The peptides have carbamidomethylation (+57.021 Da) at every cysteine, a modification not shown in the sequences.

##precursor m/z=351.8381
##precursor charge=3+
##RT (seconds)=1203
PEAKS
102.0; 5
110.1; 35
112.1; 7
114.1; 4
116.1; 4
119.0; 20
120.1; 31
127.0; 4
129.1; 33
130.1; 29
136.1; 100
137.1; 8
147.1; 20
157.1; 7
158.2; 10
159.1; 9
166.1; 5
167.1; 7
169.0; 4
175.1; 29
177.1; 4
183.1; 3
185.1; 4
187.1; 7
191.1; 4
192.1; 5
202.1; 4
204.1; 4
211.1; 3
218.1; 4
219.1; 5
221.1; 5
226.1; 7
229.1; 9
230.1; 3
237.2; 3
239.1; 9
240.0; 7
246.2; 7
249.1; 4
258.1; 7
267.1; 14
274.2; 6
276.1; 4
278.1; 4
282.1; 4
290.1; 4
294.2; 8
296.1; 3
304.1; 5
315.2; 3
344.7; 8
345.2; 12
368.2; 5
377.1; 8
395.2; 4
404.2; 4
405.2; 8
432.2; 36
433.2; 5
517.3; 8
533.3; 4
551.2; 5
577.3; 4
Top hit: YTTHEQFK [confident, 98%]
Formula: C48H68N12O15
Precursor error: -0.2 ppm
Backbone bonds with an ion: 3 of 7
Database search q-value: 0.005
Source protein: D-ribose pyranase (rbsD, Q8XAW8)
Taxon: Escherichia coli
Measured neutral mass: 1052.492 Da
Matched peaks: 147.1: y1 +K, 294.2: y2 +F, 551.2: y4 +EQ, 129.1: y1-H2O, 405.2: y3-NH3, 237.2: a2, 110.1: imm(H), 120.1: imm(F), 136.1: imm(Y)

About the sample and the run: The sample comes from Escherichia coli. Recorded for this sample: material: cells. The proteins were cleaved with trypsin. Instrument used: Orbitrap Fusion Lumos. Low-resolution MS/MS; allow 0.5 m/z on fragment masses.